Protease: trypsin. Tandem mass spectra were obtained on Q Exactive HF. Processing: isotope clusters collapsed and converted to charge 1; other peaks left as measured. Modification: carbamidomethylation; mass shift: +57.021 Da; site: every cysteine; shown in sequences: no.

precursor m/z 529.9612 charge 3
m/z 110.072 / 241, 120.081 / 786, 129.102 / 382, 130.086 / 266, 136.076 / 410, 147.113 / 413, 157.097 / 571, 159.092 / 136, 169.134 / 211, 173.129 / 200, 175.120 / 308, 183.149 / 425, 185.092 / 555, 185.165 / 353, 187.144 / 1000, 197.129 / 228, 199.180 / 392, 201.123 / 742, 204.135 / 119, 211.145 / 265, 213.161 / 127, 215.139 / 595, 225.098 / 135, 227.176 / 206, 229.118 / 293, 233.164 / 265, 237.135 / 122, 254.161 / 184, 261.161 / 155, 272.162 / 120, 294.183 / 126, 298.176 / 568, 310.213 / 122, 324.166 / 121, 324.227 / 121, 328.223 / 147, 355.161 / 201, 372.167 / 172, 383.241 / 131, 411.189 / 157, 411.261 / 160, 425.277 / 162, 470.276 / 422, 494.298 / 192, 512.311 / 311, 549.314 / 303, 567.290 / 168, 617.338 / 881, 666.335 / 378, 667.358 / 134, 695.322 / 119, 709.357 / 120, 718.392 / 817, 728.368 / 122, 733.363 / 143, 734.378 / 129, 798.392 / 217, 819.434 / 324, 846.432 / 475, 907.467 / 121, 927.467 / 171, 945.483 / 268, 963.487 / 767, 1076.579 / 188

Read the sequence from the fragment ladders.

Precursor neutral mass is 1586.862 Da (m/z 529.9612, charge state 3+).

y fragments, read from the C-terminus, starting with one water and one proton (19.018):
y1 147.113: +128.095 = K
y3 383.241: +236.128 = perhaps H + V (order unknown)
y4 470.276: +87.035 = S
y5 617.338: +147.062 = F
y6 718.392: +101.054 = T
y7 819.434: +101.042 = T
y9 963.487: +144.053 = perhaps G + S (order unknown)
y10 1076.579: +113.092 = L/I
The whole peptide (MH+) lies 511.29 above the last y ion, matching an unresolved gap

Take a proton (1.007) as the start and read the b series from the N-terminus:
b2 185.092: +184.085 = perhaps P + S (order unknown)
b3 298.176: +113.084 = L/I
b4 411.261: +113.085 = L/I
b5 512.311: +101.050 = T

Partial sequence: [184.085]LLTL[144.053]TTFS[236.128]K. L = Leu or Ile.

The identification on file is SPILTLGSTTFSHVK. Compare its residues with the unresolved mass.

- SP: calculated 184.085, observed 184.085
- GS: calculated 144.053, observed 144.053
- HV: calculated 236.127, observed 236.128
Its calculated mass is 1586.867 Da, and the precursor gives 1586.862.

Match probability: 0.99
Interpreted peaks: 147.11 (y1), 383.24 (y3), 470.28 (y4), 617.34 (y5), 718.39 (y6), 819.43 (y7), 963.49 (y9), 1076.58 (y10), 185.09 (b2), 298.18 (b3), 411.26 (b4), 512.31 (b5), 129.10 (y1-18), 130.09 (y1-17), 945.48 (y9-18), 494.30 (b5-18), 157.10 (a2), 183.15 (internal PI-28), 187.14 (internal LT-28), 197.13 (internal LT-18), 199.18 (internal IL-28), 211.15 (internal PI), 215.14 (internal LT), 225.10 (internal SH), 227.18 (internal IL), 237.14 (internal HV), 272.16 (internal TLG), 310.21 (internal ILT-18), 324.17 (internal SHV), 324.23 (internal PIL), 328.22 (internal ILT), 372.17 (internal FSH), 425.28 (internal PILT), 110.07 (immonium H), 120.08 (immonium F)